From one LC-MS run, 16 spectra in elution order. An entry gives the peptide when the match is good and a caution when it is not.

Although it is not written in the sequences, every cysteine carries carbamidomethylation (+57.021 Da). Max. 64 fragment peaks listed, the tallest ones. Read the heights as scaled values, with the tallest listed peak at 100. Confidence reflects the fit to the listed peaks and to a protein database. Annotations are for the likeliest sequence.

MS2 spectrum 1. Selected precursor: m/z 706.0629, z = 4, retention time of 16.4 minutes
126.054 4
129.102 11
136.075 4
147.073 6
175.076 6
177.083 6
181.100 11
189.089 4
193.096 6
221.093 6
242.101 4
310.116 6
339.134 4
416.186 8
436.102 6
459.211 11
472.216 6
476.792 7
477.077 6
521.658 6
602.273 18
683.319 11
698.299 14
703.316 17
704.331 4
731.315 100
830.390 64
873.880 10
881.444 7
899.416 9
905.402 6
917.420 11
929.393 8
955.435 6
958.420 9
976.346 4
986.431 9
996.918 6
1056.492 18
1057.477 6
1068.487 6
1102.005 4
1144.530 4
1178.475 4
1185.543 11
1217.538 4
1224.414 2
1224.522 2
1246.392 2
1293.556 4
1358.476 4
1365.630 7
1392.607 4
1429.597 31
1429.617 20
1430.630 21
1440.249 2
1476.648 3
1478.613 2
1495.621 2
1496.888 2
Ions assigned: y(5)+ (472.216), y(7)+ +PE (698.299), y(9)+ +EK (955.435), y(10)+ +T (1056.492), y(11)+ +E (1185.543), y(13)+ +PM[Oxidation] (1429.617), y(16)++ +STE (873.880), b(6)+ (602.273), b(7)+ +E (731.315), b(8)+ +V (830.390), b(9)+ +S (917.420), b(9)++ (459.211), b(14)+ (1392.607), y(13)-CH4SO+ (1365.630), b(9)-H2O+ (899.416), b(10)-H2O+ (986.431), b(11)-H2O+ (1057.477), b(12)-H2O+ (1144.530), b(21)-H2O++ (1102.005), y(13)+ M+1 (1430.630)
Suggested sequence: KAGDETEVSSASTEPM[Oxidation]ETEKPEHTSGA
Confidence: highly likely

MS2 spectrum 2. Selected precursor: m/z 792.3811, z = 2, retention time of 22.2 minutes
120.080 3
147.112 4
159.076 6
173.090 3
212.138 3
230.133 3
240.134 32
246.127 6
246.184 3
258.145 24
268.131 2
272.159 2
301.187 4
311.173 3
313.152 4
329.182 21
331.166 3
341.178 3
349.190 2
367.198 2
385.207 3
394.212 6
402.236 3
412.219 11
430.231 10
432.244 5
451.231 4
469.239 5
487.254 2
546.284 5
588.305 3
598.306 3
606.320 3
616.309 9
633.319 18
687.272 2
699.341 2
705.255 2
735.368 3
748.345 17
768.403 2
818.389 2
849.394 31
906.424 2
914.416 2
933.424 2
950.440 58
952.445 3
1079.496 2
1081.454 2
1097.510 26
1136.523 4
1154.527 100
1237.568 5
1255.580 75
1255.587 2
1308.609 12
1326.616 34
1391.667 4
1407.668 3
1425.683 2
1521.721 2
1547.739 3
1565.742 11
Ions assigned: y(1)+ +K (147.112), y(2)+ +V (246.184), y(4)+ +GE (432.244), y(5)+ +N (546.284), y(6)+ +S (633.319), y(7)+ +D (748.345), y(8)+ +T (849.394), y(9)+ +T (950.440), y(10)+ +F (1097.510), y(11)+ +G (1154.527), y(12)+ +T (1255.580), y(13)+ +A (1326.616), y(14)+ +V (1425.683), b(2)+ +GT (159.076), b(3)+ +V (258.145), b(4)+ +A (329.182), b(5)+ +T (430.231), b(6)+ +G (487.254), b(8)+ +FT (735.368), y(10)-H2O+ (1079.496), y(11)-H2O+ (1136.523), y(12)-H2O+ (1237.568), y(13)-H2O+ (1308.609), y(14)-H2O+ (1407.668), b(3)-H2O+ (240.134), b(4)-H2O+ (311.173), b(5)-H2O+ (412.219), b(6)-H2O+ (469.239), b(7)-H2O+ (616.309), b(10)-H2O+ (933.424), a(4)+ (301.187), a(5)+ (402.236), int AT (173.090), int TVA (272.159), imm(F) (120.080)
Suggested sequence: GTVATGFTTDSNGEVK
Confidence: almost certain

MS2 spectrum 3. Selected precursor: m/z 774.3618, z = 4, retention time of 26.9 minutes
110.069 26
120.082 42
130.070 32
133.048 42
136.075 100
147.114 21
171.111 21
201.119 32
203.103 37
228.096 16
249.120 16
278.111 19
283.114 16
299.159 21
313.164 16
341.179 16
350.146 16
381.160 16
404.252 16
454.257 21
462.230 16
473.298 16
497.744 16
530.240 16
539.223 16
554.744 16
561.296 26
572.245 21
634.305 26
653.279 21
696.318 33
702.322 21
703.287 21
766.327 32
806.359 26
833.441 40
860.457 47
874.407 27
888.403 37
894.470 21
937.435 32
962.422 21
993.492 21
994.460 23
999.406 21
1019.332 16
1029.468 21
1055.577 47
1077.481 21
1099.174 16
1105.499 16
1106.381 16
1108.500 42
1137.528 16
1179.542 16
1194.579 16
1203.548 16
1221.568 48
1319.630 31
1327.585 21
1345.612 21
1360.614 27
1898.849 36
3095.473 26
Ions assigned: y(1)+ +K (147.114), y(4)+ +SGL (404.252), y(8)+ (833.441), y(10)+ +DC (1108.500), y(10)++ (554.744), y(11)+ +L (1221.568), y(27)+++ (994.460), b(2)+ +IG (171.111), b(9)+ (894.470), b(13)+ (1360.614), b(15)++ +HN (806.359), b(17)++ +YV (937.435), y(11)-H2O+ (1203.548), b(4)-H2O+ (341.179), b(5)-H2O+ (454.257), imm(H) (110.069), imm(Y) (136.075)
Suggested sequence: IGTSIHEVGMGYDHNYVLDCGDEKSGLK
Confidence: highly likely

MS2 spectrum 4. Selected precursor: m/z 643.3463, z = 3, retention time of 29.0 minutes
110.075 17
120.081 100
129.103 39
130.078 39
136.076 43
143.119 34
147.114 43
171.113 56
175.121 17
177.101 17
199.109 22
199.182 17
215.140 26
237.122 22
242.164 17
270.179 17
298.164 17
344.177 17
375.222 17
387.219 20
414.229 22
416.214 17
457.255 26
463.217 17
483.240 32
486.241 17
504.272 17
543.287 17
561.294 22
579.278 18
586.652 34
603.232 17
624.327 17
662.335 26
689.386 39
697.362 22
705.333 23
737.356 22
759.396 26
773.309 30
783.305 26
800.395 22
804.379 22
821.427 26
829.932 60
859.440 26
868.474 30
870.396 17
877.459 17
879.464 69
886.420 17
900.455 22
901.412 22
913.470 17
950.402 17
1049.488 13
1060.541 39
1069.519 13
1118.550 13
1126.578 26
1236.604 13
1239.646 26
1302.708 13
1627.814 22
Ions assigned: y(1)+ +K (147.114), y(3)+ +VE (375.222), y(5)+ +AD (561.294), y(6)+ +K (689.386), y(9)+ +EEL (1060.541), y(14)++ (829.932), y(15)++ +V (879.464), b(2)+ +GL (171.113), b(3)+ +V (270.179), b(8)+ (868.474), b(10)+ +EE (1126.578), b(11)+ +L (1239.646), y(1)-H2O+ (129.103), y(5)-H2O+ (543.287), y(8)-H2O++ (457.255), y(14)-NH3++ (821.427), a(2)+ (143.119)
Suggested sequence: GLVNNKEIEELKADVEK
Confidence: almost certain

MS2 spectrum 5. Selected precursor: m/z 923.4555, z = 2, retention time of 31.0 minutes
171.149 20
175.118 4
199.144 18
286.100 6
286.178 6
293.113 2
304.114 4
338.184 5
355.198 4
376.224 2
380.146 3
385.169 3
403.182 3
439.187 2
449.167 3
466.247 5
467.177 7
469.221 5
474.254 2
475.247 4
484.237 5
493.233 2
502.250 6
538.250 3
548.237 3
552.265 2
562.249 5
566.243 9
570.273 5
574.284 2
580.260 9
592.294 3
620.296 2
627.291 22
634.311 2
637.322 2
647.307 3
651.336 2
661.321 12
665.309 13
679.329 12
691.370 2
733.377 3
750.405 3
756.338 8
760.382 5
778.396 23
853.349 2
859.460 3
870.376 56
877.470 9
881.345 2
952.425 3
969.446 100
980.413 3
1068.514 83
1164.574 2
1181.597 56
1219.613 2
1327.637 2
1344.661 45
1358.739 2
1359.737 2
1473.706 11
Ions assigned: y(1)+ +R (175.118), y(2)+ +Y (338.184), y(3)+ +M (469.221), y(4)+ +T (570.273), y(5)+ +G (627.291), y(6)+ +E (756.338), y(7)+ +N (870.376), y(8)+ +V (969.446), y(9)+ +V (1068.514), y(10)+ +L (1181.597), y(11)+ +Y (1344.661), y(12)+ +E (1473.706), b(2)+ +VV (199.144), b(3)+ +S (286.178), b(5)+ +SE (502.250), b(6)+ +Y (665.309), b(7)+ +L (778.396), b(8)+ +V (877.470), b(11)+ +VNE (1219.613), y(4)-H2O+ (552.265), y(7)-NH3+ (853.349), y(8)-NH3+ (952.425), y(10)-NH3+ (1164.574), y(11)-NH3+ (1327.637), b(4)-H2O+ (355.198), b(5)-H2O+ (484.237), b(6)-H2O+ (647.307), b(7)-H2O+ (760.382), b(8)-H2O+ (859.460), a(2)+ (171.149), a(5)+ (474.254), a(6)+ (637.322), a(7)+ (750.405), int EY (293.113), int SSE (304.114), int YLV (376.224), int SEY (380.146), int VSSE (403.182), int SSEY (467.177)
Suggested sequence: VVSSEYLVVNEGTMYR
Confidence: almost certain

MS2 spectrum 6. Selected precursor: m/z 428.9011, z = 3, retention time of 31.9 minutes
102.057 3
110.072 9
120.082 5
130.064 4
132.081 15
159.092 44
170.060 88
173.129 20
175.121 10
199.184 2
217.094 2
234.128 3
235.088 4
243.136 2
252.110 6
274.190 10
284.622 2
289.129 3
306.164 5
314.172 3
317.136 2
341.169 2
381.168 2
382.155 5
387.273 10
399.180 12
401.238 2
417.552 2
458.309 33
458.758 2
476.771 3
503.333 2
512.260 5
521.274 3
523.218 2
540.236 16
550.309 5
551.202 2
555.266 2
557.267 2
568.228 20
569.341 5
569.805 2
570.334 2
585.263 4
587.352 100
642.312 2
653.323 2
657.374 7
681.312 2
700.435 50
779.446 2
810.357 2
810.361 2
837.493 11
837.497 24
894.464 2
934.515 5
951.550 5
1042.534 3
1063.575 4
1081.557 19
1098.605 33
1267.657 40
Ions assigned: y(1)+ +R (175.121), y(2)+ +V (274.190), y(3)+ +L (387.273), y(4)+ +A (458.309), y(5)+ +E (587.352), y(6)+ +I (700.435), y(7)+ +H (837.493), y(8)+ +N (951.550), y(9)+ +F (1098.605), b(4)+ (585.263), y(5)-H2O+ (569.341), y(5)-NH3+ (570.334), y(8)-NH3+ (934.515), b(4)-NH3+ (568.228), b(4)-NH3++ (284.622), b(5)-NH3+ (681.312), b(6)-NH3+ (810.357), a(2)+ (306.164), a(4)+ (557.267), int IE (243.136), int NH (252.110), int IEA (314.172), int FNH (399.180), int FNHI (512.260), imm(H) (110.072), imm(F) (120.082), imm(W) (159.092)
Suggested sequence: WFNHIEALVR
Confidence: almost certain

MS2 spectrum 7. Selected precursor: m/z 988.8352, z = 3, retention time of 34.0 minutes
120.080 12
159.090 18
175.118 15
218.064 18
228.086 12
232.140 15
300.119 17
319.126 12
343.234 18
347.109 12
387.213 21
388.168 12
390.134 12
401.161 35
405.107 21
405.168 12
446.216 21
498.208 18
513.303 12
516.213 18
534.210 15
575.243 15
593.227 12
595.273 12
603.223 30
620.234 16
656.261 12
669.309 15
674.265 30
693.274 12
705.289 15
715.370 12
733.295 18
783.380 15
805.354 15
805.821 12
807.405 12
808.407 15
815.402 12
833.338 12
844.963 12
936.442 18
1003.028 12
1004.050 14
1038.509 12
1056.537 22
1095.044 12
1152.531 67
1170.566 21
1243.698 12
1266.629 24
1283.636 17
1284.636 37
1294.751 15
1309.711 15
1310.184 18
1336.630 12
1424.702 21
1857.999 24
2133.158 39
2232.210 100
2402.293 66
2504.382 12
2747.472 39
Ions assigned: y(11)+ (1294.751), y(16)+ (1857.999), y(17)++ +F (1003.028), y(18)+ +Q (2133.158), y(19)+ +V (2232.210), y(21)+ +GL (2402.293), y(23)++ +DT (1309.711), y(24)+ +E (2747.472), b(2)+ +GC (218.064), b(3)+ +E (347.109), b(7)+ (733.295), y(22)-NH3++ (1243.698), a(7)+ (705.289), int CED (405.107), imm(F) (120.080)
Suggested sequence: GCEDTGLVQFAVTEYSNHEKRGLLIK
Confidence: highly likely

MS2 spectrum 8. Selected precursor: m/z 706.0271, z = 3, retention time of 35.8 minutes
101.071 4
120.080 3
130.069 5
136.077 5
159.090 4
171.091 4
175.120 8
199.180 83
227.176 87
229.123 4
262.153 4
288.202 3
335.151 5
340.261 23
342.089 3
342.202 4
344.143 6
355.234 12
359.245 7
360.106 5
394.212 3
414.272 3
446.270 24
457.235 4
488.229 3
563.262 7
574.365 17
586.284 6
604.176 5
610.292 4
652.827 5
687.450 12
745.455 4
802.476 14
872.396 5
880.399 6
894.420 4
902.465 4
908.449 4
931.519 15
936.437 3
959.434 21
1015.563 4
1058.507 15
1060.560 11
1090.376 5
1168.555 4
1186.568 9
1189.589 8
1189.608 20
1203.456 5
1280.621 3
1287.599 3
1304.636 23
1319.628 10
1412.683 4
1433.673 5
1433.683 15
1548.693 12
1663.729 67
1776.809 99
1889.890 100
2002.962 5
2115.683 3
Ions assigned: y(1)+ +R (175.120), y(2)+ +L (288.202), y(3)+ +A (359.245), y(4)+ +S (446.270), y(5)+ +K (574.365), y(6)+ +L (687.450), y(7)+ +D (802.476), y(8)+ +E (931.519), y(9)+ +E (1060.560), y(10)+ +E (1189.608), y(11)+ +D (1304.636), y(11)++ (652.827), y(12)+ +E (1433.673), y(13)+ +D (1548.693), y(14)+ +D (1663.729), y(15)+ +L (1776.809), y(16)+ +L (1889.890), y(17)+ +L (2002.962), b(2)+ +LL (227.176), b(3)+ +L (340.261), y(11)-NH3+ (1287.599), y(15)-NH3++ (880.399), y(16)-H2O++ (936.437), a(2)+ (199.180), int LLD (342.202), int LDD (344.143), int DDE (360.106)
Suggested sequence: LLLLDDEDEEEDLKSALR
Confidence: almost certain

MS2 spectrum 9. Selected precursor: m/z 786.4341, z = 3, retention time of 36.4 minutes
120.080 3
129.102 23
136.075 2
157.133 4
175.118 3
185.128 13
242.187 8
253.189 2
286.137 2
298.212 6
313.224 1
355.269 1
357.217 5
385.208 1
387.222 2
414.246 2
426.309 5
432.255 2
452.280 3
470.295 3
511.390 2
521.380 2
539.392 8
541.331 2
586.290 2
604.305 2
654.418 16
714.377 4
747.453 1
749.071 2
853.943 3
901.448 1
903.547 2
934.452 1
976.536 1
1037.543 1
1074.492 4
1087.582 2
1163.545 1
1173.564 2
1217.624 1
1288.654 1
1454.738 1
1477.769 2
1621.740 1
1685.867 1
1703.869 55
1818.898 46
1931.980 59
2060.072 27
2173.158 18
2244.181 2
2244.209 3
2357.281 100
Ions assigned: y(1)+ +R (175.118), y(7)+ (747.453), y(8)+ +R (903.547), y(8)++ (452.280), y(14)+ (1477.769), y(16)+ +PE (1703.869), y(17)+ +D (1818.898), y(18)+ +L (1931.980), y(19)+ +K (2060.072), y(20)+ +L (2173.158), y(21)+ +A (2244.209), b(2)+ +IA (185.128), b(3)+ +L (298.212), b(4)+ +K (426.309), b(5)+ +L (539.392), b(6)+ +D (654.418), b(14)+ (1454.738), y(11)-NH3+ (1217.624), y(12)-NH3+ (1288.654), y(16)-H2O+ (1685.867), y(17)-NH3++ (901.448), b(5)-H2O+ (521.380), b(16)-NH3++ (853.943), a(2)+ (157.133), precursor+ (2357.281), int LK (242.187), int ALK (313.224), int LKL (355.269), int LKLD (470.295), imm(F) (120.080)
Suggested sequence: IALKLDPETAAESDRLFAGIAR
Confidence: highly likely

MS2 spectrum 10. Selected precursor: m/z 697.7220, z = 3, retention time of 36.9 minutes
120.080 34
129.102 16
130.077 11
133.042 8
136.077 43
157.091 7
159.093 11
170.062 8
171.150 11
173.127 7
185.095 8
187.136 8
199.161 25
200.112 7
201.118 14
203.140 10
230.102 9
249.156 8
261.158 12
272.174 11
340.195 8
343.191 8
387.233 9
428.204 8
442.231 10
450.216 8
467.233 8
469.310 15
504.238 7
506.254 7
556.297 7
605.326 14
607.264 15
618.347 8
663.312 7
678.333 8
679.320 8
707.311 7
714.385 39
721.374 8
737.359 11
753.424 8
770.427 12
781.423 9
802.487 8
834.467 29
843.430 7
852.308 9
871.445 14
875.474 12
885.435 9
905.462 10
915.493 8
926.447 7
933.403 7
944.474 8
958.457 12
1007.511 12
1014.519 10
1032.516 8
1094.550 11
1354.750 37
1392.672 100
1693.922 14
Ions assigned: y(4)+ (469.310), y(11)+ (1354.750), y(14)+ +PEL (1693.922), b(8)+ (834.467), y(1)-H2O+ (129.102), a(2)+ (171.150), imm(F) (120.080), imm(Y) (136.077)
Suggested sequence: VVAQPELPFYIYTTPPKK
Confidence: about even

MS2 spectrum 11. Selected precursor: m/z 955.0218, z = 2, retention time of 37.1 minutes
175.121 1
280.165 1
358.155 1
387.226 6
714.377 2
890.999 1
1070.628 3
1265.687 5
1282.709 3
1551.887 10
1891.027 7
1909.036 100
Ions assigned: y(1)+ +R (175.121), y(9)+ (1070.628), y(11)+ +PD (1282.709), y(14)+ +IGV (1551.887), b(3)+ +EID (358.155), y(11)-NH3+ (1265.687), precursor+ (1909.036)
Suggested sequence: EIDIGVPDEVGRLEVLR
Confidence: highly likely

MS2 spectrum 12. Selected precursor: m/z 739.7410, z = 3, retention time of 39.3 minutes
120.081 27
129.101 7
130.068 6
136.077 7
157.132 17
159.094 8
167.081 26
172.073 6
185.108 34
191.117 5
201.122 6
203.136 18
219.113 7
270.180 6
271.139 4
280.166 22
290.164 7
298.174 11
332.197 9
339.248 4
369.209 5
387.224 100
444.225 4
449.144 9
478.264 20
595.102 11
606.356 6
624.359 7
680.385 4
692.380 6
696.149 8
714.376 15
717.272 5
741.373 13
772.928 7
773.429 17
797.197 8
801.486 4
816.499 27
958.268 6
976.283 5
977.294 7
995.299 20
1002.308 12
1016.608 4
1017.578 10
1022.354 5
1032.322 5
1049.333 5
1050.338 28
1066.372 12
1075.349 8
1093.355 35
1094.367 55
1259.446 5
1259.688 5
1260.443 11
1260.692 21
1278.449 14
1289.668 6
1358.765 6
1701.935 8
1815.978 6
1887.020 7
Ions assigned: y(4)+ (478.264), y(5)+ +K (606.356), y(7)+ +PL (816.499), y(9)+ +SL (1016.608), y(11)+ +DQ (1259.688), y(12)+ +V (1358.765), y(13)++ +W (772.928), b(3)+ +LAF (332.197), y(1)-H2O+ (129.101), a(2)+ (157.132), imm(F) (120.081), imm(W) (159.094)
Suggested sequence: LAFANGVWVDQSLPLKPSFK
Confidence: highly likely

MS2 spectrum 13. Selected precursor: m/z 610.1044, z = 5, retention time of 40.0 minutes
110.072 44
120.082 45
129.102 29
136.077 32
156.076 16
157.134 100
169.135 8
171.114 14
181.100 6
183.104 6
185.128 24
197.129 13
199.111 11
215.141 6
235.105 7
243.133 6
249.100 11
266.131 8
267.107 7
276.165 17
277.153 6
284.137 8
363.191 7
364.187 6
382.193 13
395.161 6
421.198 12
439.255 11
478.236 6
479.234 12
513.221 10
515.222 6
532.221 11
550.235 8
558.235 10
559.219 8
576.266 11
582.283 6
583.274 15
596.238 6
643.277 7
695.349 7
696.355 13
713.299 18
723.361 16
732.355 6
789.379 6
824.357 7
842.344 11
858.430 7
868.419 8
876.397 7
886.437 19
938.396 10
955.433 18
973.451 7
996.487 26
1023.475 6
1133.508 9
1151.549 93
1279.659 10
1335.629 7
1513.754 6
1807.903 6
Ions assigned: y(1)+ +H (156.076), y(2)+ +Q (284.137), y(3)+ +H (421.198), y(4)+ +E (550.235), y(5)+ +Y (713.299), y(6)+ +E (842.344), y(7)+ +L (955.433), y(9)+ +PV (1151.549), y(9)++ (576.266), y(10)+ +K (1279.659), y(12)+ +SF (1513.754), b(2)+ +AI (185.128), y(2)-NH3+ (267.107), y(4)-H2O+ (532.221), y(7)-NH3+ (938.396), y(14)-NH3++ (886.437), a(2)+ (157.134), int PV-CO (169.135), int PV (197.129), int IT (215.141), int LE (243.133), int LY (277.153), int LYS (364.187), int HML (382.193), int PVLE (439.255), int YEHQ (558.235), int EYEH (559.219), int PPFHML (723.361), int PFHMLY (789.379), imm(H) (110.072), imm(F) (120.082), imm(Y) (136.077)
Suggested sequence: AITPPFHMLYSFQSFKPVLEYEHQH
Confidence: highly likely

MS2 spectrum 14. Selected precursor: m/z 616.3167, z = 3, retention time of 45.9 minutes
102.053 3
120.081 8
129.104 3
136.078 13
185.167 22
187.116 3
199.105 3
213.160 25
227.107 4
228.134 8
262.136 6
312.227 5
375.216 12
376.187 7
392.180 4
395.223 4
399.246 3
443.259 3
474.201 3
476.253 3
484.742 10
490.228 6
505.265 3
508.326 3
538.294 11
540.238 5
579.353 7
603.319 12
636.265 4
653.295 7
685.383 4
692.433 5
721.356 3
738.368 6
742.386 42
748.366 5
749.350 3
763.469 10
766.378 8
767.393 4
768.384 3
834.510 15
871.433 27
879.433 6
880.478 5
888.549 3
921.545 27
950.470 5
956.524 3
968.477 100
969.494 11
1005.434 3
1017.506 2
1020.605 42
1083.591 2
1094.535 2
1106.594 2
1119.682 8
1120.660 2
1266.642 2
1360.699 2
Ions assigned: y(4)+ (538.294), y(6)+ +GF (742.386), y(7)+ +E (871.433), y(8)+ +P (968.477), y(8)++ (484.742), b(2)+ +IN (228.134), b(5)+ +FID (603.319), b(6)+ +Y (766.378), y(8)-H2O+ (950.470), b(6)-H2O+ (748.366), b(6)-NH3+ (749.350), int FID (376.187), int IDY (392.180), int NFID (490.228), int IDYL (505.265), imm(E) (102.053), imm(F) (120.081), imm(Y) (136.078)
Suggested sequence: INFIDYLPEGFYISR
Confidence: almost certain

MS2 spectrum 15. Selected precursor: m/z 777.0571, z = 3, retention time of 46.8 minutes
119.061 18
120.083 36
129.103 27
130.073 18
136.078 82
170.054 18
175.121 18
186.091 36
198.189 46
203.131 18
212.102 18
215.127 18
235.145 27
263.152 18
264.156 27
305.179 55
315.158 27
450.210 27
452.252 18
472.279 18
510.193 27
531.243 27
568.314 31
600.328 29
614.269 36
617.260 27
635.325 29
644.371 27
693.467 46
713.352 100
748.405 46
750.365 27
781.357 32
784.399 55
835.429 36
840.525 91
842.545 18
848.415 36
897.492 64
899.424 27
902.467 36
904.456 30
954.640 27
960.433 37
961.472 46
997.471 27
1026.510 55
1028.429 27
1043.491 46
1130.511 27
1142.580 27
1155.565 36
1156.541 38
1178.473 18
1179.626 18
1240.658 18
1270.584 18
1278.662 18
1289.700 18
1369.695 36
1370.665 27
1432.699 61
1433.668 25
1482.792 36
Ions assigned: y(3)+ +SAK (305.179), y(4)+ +F (452.252), y(6)+ +NF (713.352), y(7)+ +A (784.399), y(8)+ +L (897.492), y(9)+ +E (1026.510), y(10)+ +E (1155.565), y(12)+ +TL (1369.695), y(13)+ +I (1482.792), b(4)+ (510.193), b(12)+ (1432.699), y(1)-H2O+ (129.103), b(9)-H2O+ (1043.491), a(2)+ (235.145), imm(F) (120.083), imm(Y) (136.078)
Suggested sequence: YVCSSHIITLEELANFFSAK
Confidence: almost certain

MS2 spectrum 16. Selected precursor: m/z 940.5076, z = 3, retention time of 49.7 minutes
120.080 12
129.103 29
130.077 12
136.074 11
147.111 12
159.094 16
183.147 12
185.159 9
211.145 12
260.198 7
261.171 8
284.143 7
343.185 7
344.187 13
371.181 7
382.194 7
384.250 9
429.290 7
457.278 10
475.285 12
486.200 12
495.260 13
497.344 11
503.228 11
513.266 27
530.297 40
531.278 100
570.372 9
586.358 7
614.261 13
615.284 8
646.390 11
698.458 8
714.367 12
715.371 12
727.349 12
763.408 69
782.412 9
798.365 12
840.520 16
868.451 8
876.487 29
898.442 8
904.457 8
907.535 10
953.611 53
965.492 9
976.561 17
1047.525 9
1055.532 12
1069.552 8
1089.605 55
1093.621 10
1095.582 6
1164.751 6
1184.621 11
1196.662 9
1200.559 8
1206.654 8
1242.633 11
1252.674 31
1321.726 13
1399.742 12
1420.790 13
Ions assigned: y(6)+ (763.408), y(7)+ +I (876.487), y(9)+ +NV (1089.605), y(10)+ +Y (1252.674), y(11)+ +F (1399.742), b(8)+ (907.535), b(9)+ +W (1093.621), b(11)+ +ID (1321.726), b(12)+ +V (1420.790), imm(F) (120.080), imm(Y) (136.074), imm(W) (159.094)
Suggested sequence: KPTPIELQWIDVFYNVIPSFKER
Confidence: highly likely

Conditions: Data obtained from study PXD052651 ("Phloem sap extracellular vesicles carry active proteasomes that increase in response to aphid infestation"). The sample was taken from Cucumis melo var. momordica. The study characterises the proteome of extracellular vesicles isolated from melon phloem sap and asks how it changes in response to aphid infestation. Vesicle samples from aphid-infested and non-infested plants were analysed; each run holds two pooled samples, with two runs per condition. Phloem sap EVs purified, processed by automated SP3 on carboxylate magnetic beads, trypsin digested; nanoLC C18 60 min gradient on TripleTOF 6600plus, data-dependent acquisition. Sample details: material: phloem sap extracellular vesicles. The protein sample was treated with trypsin for digestion. The instrument in this experiment was TripleTOF 5600.